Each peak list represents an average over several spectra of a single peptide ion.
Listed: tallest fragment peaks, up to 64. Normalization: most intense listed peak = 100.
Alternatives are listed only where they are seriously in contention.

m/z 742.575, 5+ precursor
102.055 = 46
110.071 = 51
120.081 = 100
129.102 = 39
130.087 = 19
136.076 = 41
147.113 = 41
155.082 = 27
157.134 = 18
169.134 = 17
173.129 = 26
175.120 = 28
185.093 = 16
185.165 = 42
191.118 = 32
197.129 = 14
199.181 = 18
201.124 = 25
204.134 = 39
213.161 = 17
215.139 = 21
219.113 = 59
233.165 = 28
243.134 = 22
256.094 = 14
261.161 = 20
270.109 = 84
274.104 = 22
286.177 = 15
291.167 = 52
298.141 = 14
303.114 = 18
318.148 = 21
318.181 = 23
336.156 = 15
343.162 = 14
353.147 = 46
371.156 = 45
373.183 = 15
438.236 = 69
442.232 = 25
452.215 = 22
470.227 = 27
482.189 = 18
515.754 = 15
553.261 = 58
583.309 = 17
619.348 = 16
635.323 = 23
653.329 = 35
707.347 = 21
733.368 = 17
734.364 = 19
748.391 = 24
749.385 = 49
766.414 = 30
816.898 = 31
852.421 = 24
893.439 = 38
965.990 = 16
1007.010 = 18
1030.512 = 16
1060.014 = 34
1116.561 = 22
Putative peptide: FAVYTALLEPGDTVLGMNLAHGGHLTHGSPVN(deam)FSGK (99%)
Modified residues: deamidation on N32
Matched intensity: 80%
Source protein: Serine hydroxymethyltransferase (glyA, P0A825)
Location: 103-138
Protein's organism: Escherichia coli
Order taken from the database: F1-A2, Y4-A6, L8-V14, G16-M17, N18-L19, H21-T26, G28-S29, P30-V31
What each peak is:
m/z 147.113: y1
m/z 204.134: y2
m/z 291.167: y3
m/z 438.236: y4
m/z 553.261: y5
m/z 749.385: y7
m/z 893.439: y9
m/z 1030.512: y10
m/z 515.754: y10++
m/z 816.898: y16++
m/z 852.421: y17++
m/z 965.990: y19++
m/z 1060.014: y21++
m/z 1116.561: y22++
m/z 219.113: b2
m/z 318.181: b3
m/z 653.329: b6
m/z 766.414: b7
m/z 129.102: y1-H2O
m/z 130.087: y1-NH3
m/z 635.323: b6-H2O
m/z 191.118: a2
m/z 155.082: internal-PG
m/z 169.134: internal-PV-CO
m/z 173.129: internal-TV-CO
m/z 185.093: internal-SP
m/z 185.165: internal-VL-CO
m/z 197.129: internal-PV
m/z 201.124: internal-TV
m/z 213.161: internal-VL
m/z 215.139: internal-LT
m/z 243.134: internal-LE
m/z 256.094: internal-GDT-H2O
m/z 270.109: internal-PGD
m/z 274.104: internal-GDT
m/z 286.177: internal-TAL
m/z 303.114: internal-GMN
m/z 318.148: internal-YTA-H2O
m/z 336.156: internal-YTA
m/z 371.156: internal-PGDT
m/z 470.227: internal-PGDTV
m/z 583.309: internal-PGDTVL
m/z 102.055: immonium E
m/z 110.071: immonium H
m/z 120.081: immonium F
m/z 136.076: immonium Y

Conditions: Sample species: Escherichia coli. The fragments were produced by HCD.